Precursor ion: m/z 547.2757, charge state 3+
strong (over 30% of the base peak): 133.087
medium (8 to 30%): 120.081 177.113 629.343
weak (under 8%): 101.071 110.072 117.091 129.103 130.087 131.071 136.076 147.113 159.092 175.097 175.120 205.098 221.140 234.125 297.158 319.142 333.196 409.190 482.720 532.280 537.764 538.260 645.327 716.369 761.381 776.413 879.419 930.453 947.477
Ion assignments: y1 +R (175.12), y4 +FWH (645.33), y5 +A (716.37), y6 +Y (879.42), b6 (761.38), immonium Q (101.07), immonium H (110.07), immonium F (120.08), immonium Y (136.08), immonium W (159.09)
Match: KEVEQFYAFWHR
Conf.: probable
Other possibilities: none found
Theoretical neutral mass: 1638.7943 Da; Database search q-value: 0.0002

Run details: Sample organism: Saccharomyces cerevisiae. Sample details: material: mitochondria; genotype: fmp40 deletion; method: Orbitrap Exploris 480, DDA positive mode. Enzymatic digestion was performed using trypsin. How were the ions fragmented? By HCD.